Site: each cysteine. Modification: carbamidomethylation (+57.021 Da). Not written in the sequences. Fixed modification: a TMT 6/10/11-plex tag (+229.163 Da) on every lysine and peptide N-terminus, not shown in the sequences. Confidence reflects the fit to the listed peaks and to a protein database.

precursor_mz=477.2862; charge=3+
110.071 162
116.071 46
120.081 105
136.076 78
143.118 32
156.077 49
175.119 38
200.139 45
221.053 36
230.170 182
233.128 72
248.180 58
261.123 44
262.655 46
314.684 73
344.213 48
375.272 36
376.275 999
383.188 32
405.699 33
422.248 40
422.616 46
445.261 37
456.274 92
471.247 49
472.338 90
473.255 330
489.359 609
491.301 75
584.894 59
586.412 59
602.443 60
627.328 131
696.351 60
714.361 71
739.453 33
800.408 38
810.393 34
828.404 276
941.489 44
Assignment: NEPGSNLIK (prob. 0.99)
Chemical formula: C57[13C]8H110N14[15N]2O19
Error: +1.8 ppm
Backbone bonds with an ion: 7 of 8
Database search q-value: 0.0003
From protein: Type II secretion system F family protein (DQK91_13420, A0A6P1ZG46)
Position in protein: 45-53
Peak annotations: cleaved tag = 230.170, b1 = 344.213, y1 = 376.275, a2 = 445.261, b2 = 473.255, y2 = 489.359, y3 = 602.443, b4 = 627.328, b5-H2O = 696.351, b5 = 714.361, a6 = 800.408, b6-H2O = 810.393, b6 = 828.404, b7 = 941.489

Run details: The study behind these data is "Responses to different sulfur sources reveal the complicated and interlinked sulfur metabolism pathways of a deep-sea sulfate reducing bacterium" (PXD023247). The sample was taken from Oceanidesulfovibrio marinus. Recorded for this sample: run type: fraction series; strain: CS1; material: cells. Digested with trypsin. Instrument: Q Exactive Plus, HCD.